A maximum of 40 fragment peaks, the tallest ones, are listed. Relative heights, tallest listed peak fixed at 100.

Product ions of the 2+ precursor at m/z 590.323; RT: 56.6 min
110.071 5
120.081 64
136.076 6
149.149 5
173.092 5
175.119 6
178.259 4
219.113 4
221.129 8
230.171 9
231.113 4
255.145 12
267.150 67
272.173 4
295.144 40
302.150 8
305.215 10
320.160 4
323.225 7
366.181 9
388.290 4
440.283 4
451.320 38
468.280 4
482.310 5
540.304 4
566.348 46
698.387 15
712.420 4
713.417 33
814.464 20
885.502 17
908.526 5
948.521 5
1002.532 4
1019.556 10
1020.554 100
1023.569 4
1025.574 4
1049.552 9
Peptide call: FFATFDK(+304.21)
Assignment confidence: secure, 98%
Mods: a TMTpro tag on K7
Chemical formula: C52[13C]7H83N9[15N]2O14
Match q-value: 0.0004
Protein: Calsequestrin-2 (Casq2, O09161)
Position in protein: 195-201
Protein's organism: Mus musculus
Explained peaks:
267.150 a2
120.081 imm F
566.348 y2
295.144 b2
451.320 y1
713.417 y3
814.464 y4
885.502 y5
305.215 intact tag
366.181 b3
302.150 internal FAT-H2O
173.092 internal AT
219.113 internal FA
320.160 internal FAT

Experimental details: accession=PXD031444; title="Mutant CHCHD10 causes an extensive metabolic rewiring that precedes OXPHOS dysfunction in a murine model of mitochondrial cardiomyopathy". Taxonomy: Mus musculus. The proteins were cleaved with trypsin. Run on Orbitrap Fusion Lumos, fragmented with HCD.